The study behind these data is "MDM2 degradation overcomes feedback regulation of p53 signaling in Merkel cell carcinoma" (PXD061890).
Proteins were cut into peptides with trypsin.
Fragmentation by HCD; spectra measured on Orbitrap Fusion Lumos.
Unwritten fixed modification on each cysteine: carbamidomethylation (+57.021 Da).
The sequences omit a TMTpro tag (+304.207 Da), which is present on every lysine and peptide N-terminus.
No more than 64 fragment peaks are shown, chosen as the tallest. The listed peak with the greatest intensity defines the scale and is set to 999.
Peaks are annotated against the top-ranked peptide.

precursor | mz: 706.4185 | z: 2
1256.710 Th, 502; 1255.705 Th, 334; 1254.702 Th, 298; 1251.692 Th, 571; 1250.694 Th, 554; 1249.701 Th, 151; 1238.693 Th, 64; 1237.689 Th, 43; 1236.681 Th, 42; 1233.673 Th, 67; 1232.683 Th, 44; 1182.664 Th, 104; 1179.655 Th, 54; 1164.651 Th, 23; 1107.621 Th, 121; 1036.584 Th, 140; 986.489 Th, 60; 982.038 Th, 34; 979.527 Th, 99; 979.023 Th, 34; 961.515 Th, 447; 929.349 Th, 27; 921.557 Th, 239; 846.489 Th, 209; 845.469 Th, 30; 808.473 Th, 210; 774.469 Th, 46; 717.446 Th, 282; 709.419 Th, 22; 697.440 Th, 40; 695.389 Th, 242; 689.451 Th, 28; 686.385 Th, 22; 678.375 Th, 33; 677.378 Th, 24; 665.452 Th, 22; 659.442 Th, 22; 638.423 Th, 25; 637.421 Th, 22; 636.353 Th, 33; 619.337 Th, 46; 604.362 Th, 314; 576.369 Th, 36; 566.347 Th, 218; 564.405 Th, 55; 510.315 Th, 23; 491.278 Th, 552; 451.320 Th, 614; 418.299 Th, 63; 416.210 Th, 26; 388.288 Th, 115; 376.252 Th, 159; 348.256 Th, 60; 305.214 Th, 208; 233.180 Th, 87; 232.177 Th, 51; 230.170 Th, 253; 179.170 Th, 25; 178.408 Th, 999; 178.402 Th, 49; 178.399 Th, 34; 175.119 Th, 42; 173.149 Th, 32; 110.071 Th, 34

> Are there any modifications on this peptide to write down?
No modifications to list.

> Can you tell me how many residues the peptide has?
The peptide has 7 residues.

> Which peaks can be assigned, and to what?
451.320 → y1+
566.347 → y2+
695.389 → y3+
808.473 → y4+
921.557 → y5+
1036.584 → y6+
376.252 → b1+
491.278 → b2+
604.362 → b3+
717.446 → b4+
846.489 → b5+
961.515 → b6+
677.378 → y3-H2O+
348.256 → a1+
576.369 → a3+
689.451 → a4+
305.214 → intact tag

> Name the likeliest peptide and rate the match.
ADILEDK
Assignment confidence: confident, 99%

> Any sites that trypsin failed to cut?
No, none.